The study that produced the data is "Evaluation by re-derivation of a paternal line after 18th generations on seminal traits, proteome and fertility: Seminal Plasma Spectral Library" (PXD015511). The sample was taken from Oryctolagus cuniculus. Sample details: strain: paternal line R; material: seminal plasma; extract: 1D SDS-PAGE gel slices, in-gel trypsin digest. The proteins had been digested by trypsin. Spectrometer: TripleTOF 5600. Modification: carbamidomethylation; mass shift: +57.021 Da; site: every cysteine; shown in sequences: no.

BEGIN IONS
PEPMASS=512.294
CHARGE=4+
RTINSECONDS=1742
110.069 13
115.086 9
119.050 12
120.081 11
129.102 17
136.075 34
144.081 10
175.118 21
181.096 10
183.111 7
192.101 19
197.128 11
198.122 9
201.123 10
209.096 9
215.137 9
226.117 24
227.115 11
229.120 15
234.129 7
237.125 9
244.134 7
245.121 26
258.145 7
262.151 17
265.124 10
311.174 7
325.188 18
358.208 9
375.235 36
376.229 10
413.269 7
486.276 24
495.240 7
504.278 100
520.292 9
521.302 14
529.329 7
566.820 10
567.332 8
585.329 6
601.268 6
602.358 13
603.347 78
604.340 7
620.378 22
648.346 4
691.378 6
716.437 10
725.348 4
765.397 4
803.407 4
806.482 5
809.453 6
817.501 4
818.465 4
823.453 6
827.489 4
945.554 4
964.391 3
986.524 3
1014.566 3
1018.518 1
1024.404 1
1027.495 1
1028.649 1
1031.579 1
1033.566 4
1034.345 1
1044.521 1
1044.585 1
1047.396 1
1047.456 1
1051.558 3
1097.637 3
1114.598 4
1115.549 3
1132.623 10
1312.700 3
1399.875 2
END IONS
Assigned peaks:
y1+ +R: 175.118
y2+ +S: 262.151
y3+ +I: 375.235
y4+ +E: 504.278
y5+ +V: 603.347
y6+ +L: 716.437
y15++: 827.489
b4+: 521.302
b5+ +V: 620.378
b9+: 1031.579
b10+ +T: 1132.623
b10++: 566.820
y2-NH3+: 245.121
y3-NH3+: 358.208
y4-H2O+: 486.276
y5-H2O+: 585.329
y15-H2O++: 818.465
b5-H2O+: 602.358
b9-NH3+: 1014.566
b12-H2O+: 1312.700
a2+: 237.125
int. IS-H2O: 183.111
int. VP: 197.128
int. PQ-CO: 198.122
int. IS: 201.123
int. TL: 215.137
int. PQ: 226.117
int. VE: 229.120
int. VPQ: 325.188
immonium Y: 136.075
Sequences that fit: {"YTKKVPQVSTPTLVEISR": "99%"}
Molecular formula: C92H156N24O28
Monoisotopic mass: 2045.1521 Da
Intensity explained: 64%
Bond coverage: 11 of 17
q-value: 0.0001
Source protein: Albumin (ALB, P49065)
Protein positions: 435-452
Order taken from the database: Y1-K3, P6-S9, P11-T12